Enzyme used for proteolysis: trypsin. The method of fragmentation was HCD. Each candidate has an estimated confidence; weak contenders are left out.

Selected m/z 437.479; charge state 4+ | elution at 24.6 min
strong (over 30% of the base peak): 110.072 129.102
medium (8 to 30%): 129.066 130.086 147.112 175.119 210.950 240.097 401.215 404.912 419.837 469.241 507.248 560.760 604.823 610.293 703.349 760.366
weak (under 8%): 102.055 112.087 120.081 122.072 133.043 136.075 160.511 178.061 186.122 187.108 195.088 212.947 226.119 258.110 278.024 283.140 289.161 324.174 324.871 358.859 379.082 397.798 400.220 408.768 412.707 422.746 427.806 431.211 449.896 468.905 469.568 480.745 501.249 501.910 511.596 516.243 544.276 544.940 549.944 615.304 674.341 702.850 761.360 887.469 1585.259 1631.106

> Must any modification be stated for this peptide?
Yes (carbamidomethylation on C7).

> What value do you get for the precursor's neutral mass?
The value is 1745.887 Da, the product of (m/z − 1.00728) and 4.

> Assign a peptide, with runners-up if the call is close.
VKDGKVC[+57.0215]VSAERENR
Reliability: 0.99
Not ruled out: none close

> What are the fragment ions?
  102.055 immonium E
  112.087 immonium R-NH3
  133.043 immonium C(cam)
  175.119 y1+
  289.161 y2+
  400.220 b4+
  412.707 y14++++
  431.211 y7++
  449.896 y11+++
  468.905 y12+++
  480.745 y8++
  507.248 y13+++
  549.944 y14+++
  560.760 y9++
  610.293 y10++
  674.341 y11++
  702.850 y12++
  703.349 y5+
  760.366 y13++